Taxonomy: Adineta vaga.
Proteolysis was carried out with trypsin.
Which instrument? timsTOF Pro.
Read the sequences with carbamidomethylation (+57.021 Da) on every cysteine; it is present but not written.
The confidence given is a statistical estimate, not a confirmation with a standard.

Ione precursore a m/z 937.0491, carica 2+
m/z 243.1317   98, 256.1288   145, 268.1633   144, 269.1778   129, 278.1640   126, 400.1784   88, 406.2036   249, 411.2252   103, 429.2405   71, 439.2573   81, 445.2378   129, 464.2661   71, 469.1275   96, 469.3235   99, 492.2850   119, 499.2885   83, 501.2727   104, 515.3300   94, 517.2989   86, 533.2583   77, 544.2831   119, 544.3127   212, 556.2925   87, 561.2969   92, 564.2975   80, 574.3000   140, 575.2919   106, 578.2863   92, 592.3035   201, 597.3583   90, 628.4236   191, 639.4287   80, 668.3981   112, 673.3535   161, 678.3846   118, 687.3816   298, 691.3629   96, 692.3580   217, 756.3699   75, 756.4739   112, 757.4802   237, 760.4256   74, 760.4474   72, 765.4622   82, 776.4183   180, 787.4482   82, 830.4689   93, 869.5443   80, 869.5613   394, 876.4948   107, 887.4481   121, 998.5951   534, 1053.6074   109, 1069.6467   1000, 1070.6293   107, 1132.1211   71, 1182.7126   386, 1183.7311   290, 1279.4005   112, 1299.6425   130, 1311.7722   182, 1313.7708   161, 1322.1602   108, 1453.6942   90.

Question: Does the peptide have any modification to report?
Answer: The answer is no.

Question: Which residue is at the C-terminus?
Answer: Arginine [R].

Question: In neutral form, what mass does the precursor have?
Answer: 1872.084 Da = 2 × (m/z − 1.00728).

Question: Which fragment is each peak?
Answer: 268.1633: b3-H2O; 515.3300: y4; 544.3127: b5-H2O; 628.4236: y5; 673.3535: b6-H2O; 691.3629: b6; 756.4739: y6; 869.5613: y7; 998.5951: y8; 1069.6467: y9; 1182.7126: y10; 1311.7722: y11

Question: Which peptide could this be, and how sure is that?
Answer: VSVYLELAEIQLLLNR
Confidence in the match: firm, 99%

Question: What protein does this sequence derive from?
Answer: Tetratricopeptide repeat protein 21B (EDS130_LOCUS2745, A0A813Q159, Adineta ricciae), residues 625 to 640 (other genes whose proteins hold it: 3).

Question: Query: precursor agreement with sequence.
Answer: Taking 937.0433 as the calculated m/z, the error equals +6.2 ppm.

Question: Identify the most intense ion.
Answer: m/z 1069.6467, ion y9, the last 9 residues (AEIQLLLNR), charge 1+.

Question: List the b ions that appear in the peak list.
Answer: b6.